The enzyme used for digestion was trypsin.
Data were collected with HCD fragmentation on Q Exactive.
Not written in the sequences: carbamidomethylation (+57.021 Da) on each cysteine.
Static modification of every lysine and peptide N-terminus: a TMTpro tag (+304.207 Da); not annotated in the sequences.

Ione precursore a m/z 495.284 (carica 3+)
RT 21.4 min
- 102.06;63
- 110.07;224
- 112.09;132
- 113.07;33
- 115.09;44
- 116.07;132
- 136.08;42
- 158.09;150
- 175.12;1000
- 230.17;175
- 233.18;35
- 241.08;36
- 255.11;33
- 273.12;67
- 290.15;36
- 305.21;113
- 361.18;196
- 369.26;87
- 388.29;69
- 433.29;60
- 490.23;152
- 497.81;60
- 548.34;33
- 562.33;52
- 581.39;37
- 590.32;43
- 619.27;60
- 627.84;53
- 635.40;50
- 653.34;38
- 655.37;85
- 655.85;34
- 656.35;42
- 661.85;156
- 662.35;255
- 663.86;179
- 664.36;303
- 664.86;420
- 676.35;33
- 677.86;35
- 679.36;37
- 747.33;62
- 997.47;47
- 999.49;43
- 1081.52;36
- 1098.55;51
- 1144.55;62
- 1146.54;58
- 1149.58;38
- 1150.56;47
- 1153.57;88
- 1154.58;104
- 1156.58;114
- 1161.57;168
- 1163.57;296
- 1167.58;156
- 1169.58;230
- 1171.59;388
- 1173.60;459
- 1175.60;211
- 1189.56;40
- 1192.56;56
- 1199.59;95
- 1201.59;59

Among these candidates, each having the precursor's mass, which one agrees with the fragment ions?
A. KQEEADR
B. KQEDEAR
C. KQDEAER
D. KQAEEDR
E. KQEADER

KQEEADR, choice A.

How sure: very strong
Peak labels: 175.12: y1 | 361.18: y3 | 490.23: y4 | 158.09: y1-17 | 112.09: imm R-17 | 305.21: tag ion | 369.26: b1^2 | 655.37: b6^2 | 273.12: y2-17 | 102.06: imm E | 747.33: y6 | 497.81: b3^2 | 433.29: b2^2 | 619.27: y5 | 562.33: b4^2 | 290.15: y2